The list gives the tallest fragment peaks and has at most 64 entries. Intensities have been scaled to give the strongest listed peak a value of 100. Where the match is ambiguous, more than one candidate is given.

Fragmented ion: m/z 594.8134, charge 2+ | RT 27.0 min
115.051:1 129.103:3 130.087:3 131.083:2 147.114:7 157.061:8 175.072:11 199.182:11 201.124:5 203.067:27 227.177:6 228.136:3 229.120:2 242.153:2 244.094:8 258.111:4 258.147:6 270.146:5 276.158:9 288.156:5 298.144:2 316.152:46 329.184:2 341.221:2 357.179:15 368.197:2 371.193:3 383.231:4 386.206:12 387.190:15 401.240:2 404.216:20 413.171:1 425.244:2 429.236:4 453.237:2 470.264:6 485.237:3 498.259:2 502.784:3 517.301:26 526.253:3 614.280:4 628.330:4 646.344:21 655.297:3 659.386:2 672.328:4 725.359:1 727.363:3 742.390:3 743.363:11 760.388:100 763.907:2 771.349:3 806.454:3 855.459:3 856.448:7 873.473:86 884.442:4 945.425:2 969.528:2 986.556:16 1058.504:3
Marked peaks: y1-H2O (129.103) | y1-NH3 (130.087) | y1 (147.114) | a2 (175.072) | internal-IL-CO (199.182) | internal-DI-CO (201.124) | b2 (203.067) | internal-IL (227.177) | internal-LN (228.136) | internal-DI (229.120) | internal-IQ (242.153) | internal-NE (244.094) | internal-QE (258.111) | y2-H2O (258.147) | y2 (276.158) | a3 (288.156) | b3-H2O (298.144) | b3 (316.152) | internal-ILN (341.221) | internal-LNE (357.179) | internal-EIQ (371.193) | y3-H2O (386.206) | y3-NH3 (387.190) | a4 (401.240) | y3 (404.216) | b4 (429.236) | internal-ILNE (470.264) | internal-NEIQ (485.237) | y4 (517.301) | b5-NH3 (526.253) | y5-H2O (628.330) | y5 (646.344) | b6-NH3 (655.297) | b6 (672.328) | y6-NH3 (743.363) | y6 (760.388) | y7-H2O (855.459) | y7-NH3 (856.448) | y7 (873.473) | y8-NH3 (969.528) | y8 (986.556)
Rank 1: SDILNEIQEK (prob. 99%)
Elemental formula: C50H85N13O20; Calculated monoisotopic mass: 1187.6034 Da; Protein match: ATP synthase subunit alpha (atpA, A0A4P6HP40); Residues: 469-478; Observed mass: 1187.612 Da; Order not shown by the fragments: S1-D2

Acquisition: Conditions of this sample: material: cells; genotype: wild type; treatment: electron donor: methanol; dose: 20 mM; medium: sulfate basal medium with cobalt and vitamin B12; time: mid-exponential phase. The protein sample was treated with trypsin for digestion. The instrument in this experiment was Orbitrap Exploris 480; ions were fragmented by HCD.